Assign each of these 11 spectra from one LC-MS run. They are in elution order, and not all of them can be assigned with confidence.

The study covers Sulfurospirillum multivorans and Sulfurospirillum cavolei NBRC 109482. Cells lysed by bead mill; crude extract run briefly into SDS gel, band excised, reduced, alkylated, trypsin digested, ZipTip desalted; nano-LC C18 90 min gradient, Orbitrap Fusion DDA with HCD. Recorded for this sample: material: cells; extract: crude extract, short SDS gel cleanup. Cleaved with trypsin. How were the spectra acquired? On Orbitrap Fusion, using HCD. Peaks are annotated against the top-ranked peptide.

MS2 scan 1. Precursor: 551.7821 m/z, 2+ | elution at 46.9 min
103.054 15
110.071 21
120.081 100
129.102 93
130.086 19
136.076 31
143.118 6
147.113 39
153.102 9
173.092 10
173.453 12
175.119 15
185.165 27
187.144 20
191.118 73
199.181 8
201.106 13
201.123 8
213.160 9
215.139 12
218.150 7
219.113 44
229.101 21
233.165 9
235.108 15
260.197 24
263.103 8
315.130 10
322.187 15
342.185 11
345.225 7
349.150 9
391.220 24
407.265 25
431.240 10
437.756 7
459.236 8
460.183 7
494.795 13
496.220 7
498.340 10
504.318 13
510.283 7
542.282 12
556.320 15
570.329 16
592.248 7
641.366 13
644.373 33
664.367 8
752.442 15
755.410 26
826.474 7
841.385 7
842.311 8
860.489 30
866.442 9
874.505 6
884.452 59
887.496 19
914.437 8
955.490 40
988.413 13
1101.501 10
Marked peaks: y1 +K = 147.113, y2 +I = 260.197, y7 = 884.452, y8 +A = 955.490, b2 +FA = 219.113, y1-H2O = 129.102, y1-NH3 = 130.086, y7-H2O = 866.442, a2 = 191.118, int. QDA = 315.130, imm F = 120.081, imm Y = 136.076
Best match: FAYFQDAIK
Confidence: favoured, 65%

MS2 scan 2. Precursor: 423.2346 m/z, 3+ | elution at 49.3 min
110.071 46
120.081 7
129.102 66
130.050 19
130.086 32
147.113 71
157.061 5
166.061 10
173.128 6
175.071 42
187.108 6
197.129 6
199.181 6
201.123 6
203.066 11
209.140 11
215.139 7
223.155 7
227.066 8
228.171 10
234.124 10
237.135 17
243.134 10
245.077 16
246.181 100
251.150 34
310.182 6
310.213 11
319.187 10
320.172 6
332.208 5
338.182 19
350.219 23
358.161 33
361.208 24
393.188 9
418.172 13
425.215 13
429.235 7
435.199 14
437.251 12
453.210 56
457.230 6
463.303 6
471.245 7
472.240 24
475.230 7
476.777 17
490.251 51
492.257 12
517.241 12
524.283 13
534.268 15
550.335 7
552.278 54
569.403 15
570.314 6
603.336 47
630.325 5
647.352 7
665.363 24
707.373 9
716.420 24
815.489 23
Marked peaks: y1 +K = 147.113, y2 +V = 246.181, y3 +D = 361.208, y4 +E = 490.251, y5 +I = 603.336, y6 +I = 716.420, y7 +V = 815.489, y8++ +H = 476.777, b2 +DS = 203.066, b4 +LH = 453.210, b5 +V = 552.278, b6 +I = 665.363, y1-H2O = 129.102, y1-NH3 = 130.086, y2-H2O = 228.171, y4-H2O = 472.240, b4-H2O = 435.199, b5-H2O = 534.268, b6-H2O = 647.352, a2 = 175.071, a4 = 425.215, a5 = 524.283, int. SL-CO = 173.128, int. SL = 201.123, int. HV-CO = 209.140, int. IE-CO = 215.139, int. LH-CO = 223.155, int. ED-H2O = 227.066, int. HV = 237.135, int. IE = 243.134, int. ED = 245.077, int. LH = 251.150, int. SLH-H2O = 320.172, int. SLH = 338.182, int. LHV = 350.219, int. IED = 358.161, int. SLHV = 437.251, int. IEDV = 457.230, int. LHVI = 463.303, int. IIED = 471.245, imm H = 110.071
Best match: DSLHVIIEDVK
Confidence: secure, 99%
Explained intensity: 83%

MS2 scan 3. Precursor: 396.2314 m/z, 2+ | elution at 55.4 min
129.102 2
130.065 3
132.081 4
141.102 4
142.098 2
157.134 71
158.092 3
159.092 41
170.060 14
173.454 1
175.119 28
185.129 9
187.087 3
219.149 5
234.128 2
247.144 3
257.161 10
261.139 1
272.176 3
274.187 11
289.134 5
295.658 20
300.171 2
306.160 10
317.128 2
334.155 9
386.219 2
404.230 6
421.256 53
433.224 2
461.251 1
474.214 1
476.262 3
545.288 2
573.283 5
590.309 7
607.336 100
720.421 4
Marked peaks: -
Best match: unidentified

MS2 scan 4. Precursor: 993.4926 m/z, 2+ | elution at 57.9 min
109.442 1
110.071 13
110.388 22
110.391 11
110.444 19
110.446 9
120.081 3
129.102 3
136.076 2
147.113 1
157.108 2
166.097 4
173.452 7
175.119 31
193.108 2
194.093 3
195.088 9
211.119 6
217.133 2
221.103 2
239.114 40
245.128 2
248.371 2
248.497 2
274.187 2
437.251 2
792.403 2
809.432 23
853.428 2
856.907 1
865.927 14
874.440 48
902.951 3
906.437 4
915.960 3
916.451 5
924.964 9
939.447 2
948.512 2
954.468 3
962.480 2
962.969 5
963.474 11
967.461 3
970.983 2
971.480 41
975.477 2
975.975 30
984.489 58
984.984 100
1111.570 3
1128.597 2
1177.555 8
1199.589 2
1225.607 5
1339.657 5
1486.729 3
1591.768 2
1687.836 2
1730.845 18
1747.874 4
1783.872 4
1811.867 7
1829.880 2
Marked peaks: y1 +R = 175.119, y2 +V = 274.187, y3 +Y = 437.251, y6 +PQF = 809.432, y8 +YR = 1128.597, y13 = 1747.874, y13++ = 874.440, y14++ +T = 924.964, b2 +HT = 239.114, b9 = 1177.555, b13++ = 856.907, b14 +V = 1811.867, b14++ = 906.437, y1-H2O = 157.108, y6-NH3 = 792.403, y7-NH3 = 948.512, y8-NH3 = 1111.570, y9-NH3 = 1225.607, y10-NH3 = 1339.657, y11-NH3 = 1486.729, y13-NH3 = 1730.845, y13-NH3++ = 865.927, y14-H2O++ = 915.960, y14-NH3++ = 916.451, b2-H2O = 221.103, a2 = 211.119, a14 = 1783.872, precursor-H2O++ = 984.489, precursor-NH3++ = 984.984, int. PF-CO = 217.133, int. PF = 245.128, imm H = 110.071, imm F = 120.081, imm Y = 136.076
Best match: HTPFFNNYRPQFYVR
Confidence: secure, 99%
Explained intensity: 68% | Protein: Elongation factor Tu (tuf, A0AA86DX87)

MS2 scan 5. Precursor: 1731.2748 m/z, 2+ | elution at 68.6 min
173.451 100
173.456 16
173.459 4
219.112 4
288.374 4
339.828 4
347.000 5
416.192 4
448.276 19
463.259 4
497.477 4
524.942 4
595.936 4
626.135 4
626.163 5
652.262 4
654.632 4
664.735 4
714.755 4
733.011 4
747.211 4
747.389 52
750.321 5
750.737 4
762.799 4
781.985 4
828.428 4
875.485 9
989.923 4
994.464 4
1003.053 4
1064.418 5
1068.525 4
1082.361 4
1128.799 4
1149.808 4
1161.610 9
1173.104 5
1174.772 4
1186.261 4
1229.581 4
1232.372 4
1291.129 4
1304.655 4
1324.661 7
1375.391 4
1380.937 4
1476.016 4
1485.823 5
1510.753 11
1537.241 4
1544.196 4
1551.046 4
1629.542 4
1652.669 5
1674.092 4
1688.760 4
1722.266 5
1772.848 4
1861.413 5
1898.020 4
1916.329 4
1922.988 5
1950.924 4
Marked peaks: y4 = 448.276, y7 +PSD = 747.389, y8 +K = 875.485, y11 +GTQ = 1161.610, y12 +Y = 1324.661, y13 +W = 1510.753, y15 +FD = 1772.848, y17++ +QS = 994.464, b2 +AF = 219.112, b7 = 750.321, precursor-H2O++ = 1722.266
Best match: AFGQTNMSSNGTMFQSFDWYGTQKPSDSTIK
Confidence: probable, 90%
Explained intensity: 28% | Protein: DUF3373 domain-containing protein (SMUL_3260, A0AA86ARK4)

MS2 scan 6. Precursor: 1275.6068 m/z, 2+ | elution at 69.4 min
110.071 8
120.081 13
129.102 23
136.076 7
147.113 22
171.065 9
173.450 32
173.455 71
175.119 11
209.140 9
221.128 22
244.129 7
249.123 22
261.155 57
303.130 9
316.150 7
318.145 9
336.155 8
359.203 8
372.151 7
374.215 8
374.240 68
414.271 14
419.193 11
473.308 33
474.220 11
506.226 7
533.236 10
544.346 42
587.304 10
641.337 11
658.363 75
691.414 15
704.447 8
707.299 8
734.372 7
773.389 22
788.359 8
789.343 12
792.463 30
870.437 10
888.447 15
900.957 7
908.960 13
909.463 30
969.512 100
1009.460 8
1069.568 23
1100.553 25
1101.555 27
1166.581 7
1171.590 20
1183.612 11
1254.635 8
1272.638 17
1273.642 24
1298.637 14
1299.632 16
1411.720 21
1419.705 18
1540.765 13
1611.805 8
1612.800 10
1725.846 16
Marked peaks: -
Best match: no confident match

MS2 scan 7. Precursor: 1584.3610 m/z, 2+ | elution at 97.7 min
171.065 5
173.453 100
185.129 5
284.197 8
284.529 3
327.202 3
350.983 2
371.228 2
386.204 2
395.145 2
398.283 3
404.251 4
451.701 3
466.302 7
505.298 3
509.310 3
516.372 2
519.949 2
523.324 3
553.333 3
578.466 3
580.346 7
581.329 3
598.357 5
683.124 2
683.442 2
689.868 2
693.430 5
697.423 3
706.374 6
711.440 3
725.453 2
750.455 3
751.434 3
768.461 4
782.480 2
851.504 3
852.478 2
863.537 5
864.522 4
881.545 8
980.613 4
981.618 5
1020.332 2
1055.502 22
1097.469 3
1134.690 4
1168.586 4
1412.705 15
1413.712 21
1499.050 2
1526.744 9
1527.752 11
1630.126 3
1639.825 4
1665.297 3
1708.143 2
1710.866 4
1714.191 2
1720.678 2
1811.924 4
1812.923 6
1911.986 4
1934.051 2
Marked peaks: -
Best match: not identified

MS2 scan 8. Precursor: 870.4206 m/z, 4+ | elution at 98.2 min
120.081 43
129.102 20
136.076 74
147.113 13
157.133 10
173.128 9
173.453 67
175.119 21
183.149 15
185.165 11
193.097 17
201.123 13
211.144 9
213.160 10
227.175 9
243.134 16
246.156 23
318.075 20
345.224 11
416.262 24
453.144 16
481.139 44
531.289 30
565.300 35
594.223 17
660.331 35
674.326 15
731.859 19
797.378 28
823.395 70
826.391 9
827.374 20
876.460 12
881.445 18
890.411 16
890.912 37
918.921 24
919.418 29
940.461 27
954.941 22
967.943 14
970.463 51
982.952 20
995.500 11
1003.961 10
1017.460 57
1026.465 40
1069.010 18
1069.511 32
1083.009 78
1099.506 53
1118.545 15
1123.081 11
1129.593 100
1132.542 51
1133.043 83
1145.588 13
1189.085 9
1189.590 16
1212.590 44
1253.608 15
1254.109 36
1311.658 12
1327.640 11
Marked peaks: -
Best match: none found

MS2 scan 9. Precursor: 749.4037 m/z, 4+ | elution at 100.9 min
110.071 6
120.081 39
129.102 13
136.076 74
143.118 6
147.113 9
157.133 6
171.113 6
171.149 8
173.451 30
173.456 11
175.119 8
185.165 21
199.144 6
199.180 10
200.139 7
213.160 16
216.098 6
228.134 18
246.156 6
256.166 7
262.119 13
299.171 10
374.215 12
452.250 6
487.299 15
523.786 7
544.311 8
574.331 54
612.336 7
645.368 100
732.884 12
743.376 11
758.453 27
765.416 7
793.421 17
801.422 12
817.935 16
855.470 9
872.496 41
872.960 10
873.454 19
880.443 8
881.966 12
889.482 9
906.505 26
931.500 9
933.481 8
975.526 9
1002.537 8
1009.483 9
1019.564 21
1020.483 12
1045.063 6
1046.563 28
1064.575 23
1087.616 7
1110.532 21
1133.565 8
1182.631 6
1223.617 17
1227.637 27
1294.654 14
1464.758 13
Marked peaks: -
Best match: no confident match
A peptide near this m/z would explain some peaks: NTLIHDVISAYFNLASLQAR, 3+, precursor 749.40. Ions: y1 = 175.119, b2 = 216.098, y2 = 246.156, y3 = 374.215, y4 = 487.299, y5 = 574.331, y6 = 645.368, y7 = 758.453, b7 = 793.421, y8 = 872.496, b8 = 906.505, y9 = 1019.564, b10 = 1064.575, y10 = 1182.631, b11 = 1227.637

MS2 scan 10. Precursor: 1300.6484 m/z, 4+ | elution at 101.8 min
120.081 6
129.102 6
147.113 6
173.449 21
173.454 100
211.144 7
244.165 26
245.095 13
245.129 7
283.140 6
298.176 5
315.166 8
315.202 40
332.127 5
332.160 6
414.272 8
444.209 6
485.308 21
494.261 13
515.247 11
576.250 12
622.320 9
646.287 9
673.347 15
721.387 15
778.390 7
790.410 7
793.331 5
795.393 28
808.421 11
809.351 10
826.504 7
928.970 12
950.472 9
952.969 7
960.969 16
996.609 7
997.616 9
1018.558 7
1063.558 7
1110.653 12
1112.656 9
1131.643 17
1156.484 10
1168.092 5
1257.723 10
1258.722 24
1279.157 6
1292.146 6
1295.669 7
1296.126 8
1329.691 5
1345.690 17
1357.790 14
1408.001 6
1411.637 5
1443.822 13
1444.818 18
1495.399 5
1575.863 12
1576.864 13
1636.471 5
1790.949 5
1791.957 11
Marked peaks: -
Best match: no reliable match

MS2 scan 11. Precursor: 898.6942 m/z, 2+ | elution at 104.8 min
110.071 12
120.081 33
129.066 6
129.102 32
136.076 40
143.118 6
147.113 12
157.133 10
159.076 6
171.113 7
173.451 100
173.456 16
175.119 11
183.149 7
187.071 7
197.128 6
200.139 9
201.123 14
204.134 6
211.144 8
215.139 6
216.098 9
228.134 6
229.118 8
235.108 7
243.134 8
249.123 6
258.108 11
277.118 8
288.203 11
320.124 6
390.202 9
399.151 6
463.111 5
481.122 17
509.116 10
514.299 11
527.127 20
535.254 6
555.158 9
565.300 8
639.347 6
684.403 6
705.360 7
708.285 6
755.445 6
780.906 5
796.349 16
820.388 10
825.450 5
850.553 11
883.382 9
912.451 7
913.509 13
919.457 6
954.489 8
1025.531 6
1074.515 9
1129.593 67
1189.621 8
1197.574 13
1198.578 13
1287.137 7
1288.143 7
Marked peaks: -
Best match: no confident match